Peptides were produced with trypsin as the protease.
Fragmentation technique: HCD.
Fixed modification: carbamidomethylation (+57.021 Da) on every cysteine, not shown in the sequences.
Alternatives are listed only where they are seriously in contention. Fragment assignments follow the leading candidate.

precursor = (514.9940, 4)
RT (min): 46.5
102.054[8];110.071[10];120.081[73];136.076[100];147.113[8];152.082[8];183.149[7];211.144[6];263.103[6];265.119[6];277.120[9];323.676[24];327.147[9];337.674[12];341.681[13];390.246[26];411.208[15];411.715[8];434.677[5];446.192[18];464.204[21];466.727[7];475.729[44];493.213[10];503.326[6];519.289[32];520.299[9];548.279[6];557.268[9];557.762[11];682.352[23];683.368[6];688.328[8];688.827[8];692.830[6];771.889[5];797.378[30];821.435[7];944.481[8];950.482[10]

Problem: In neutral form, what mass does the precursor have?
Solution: The calculation (m/z − 1.00728) × 4 returns 2055.947 Da.

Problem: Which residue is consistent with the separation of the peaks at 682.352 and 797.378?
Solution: The residue mass of aspartate (D) is 115.027, which matches the gap of 115.026.

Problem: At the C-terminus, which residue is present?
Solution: That is lysine (K).

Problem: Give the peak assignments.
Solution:
mz,ion
147.113,y1+
390.246,y3+
519.289,y4+
682.352,y5+
341.681,y5++
797.378,y6+
327.147,b2+
464.204,b3+
337.674,b5++
411.208,b6++
475.729,b7++
446.192,b3-H2O+
466.727,b7-H2O++
152.082,a1+
183.149,internal-PL-CO
211.144,internal-PL
263.103,internal-FD
277.120,internal-FE
102.054,immonium E
110.071,immonium H
120.081,immonium F
136.076,immonium Y

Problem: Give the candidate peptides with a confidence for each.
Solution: (ac)-HFHPLFEYFDYESRK
Confidence: near certain, 99%
Not ruled out: n/a

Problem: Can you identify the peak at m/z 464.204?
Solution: The peak at m/z 464.204 is b3+: the first 3 residues (HFH), charge 1+.

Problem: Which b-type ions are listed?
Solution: b2, b3, b5, b6 and b7.